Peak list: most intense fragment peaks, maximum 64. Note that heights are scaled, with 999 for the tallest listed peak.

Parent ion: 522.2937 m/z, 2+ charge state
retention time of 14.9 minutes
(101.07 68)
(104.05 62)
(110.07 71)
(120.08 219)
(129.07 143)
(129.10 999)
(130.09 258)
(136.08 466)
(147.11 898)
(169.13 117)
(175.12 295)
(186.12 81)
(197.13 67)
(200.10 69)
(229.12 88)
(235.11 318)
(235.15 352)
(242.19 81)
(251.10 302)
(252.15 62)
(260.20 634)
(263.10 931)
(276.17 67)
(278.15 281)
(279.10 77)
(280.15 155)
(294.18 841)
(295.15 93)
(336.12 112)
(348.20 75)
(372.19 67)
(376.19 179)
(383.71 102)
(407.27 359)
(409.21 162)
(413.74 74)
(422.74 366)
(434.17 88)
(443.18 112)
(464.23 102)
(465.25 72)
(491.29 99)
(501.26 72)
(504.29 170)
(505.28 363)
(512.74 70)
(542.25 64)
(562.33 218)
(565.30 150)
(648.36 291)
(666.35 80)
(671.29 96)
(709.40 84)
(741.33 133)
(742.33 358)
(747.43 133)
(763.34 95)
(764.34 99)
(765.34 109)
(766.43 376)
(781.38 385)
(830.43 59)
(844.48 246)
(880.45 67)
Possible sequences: {"GAAPVTADTIK": "99%"}
PTMs: none
Calculated monoisotopic mass: 1042.5659 Da
Error: +6.7 ppm
Backbone bonds with an ion: 6 of 10
Organism: Cellulophaga lytica
Peaks accounted for: 101.07 is a2, 129.07 is b2, 129.10 is y1-H2O, 130.09 is y1-NH3, 147.11 is y1, 200.10 is b3, 242.19 is y2-H2O, 260.20 is y2, 413.74 is y8-H2O 2+, 422.74 is y8 2+, 648.36 is y6, 747.43 is y7, 844.48 is y8
Probable co-eluting peptide: DYGFATSRK, charge 2, m/z 522.76; its peaks: 279.10 is b2, 336.12 is b3, 491.29 is y4, 562.33 is y5, 709.40 is y6, 766.43 is y7

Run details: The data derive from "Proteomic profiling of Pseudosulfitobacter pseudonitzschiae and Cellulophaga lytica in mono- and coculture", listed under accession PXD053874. Organisms in this study: Cellulophaga lytica and Pseudosulfitobacter pseudonitzschiae. Conditions of this sample: material: cells from agar colonies; medium: RMAR agar (1.2% agar). Proteolysis was carried out with trypsin. MS/MS on Orbitrap Exploris 480, fragmentation by HCD.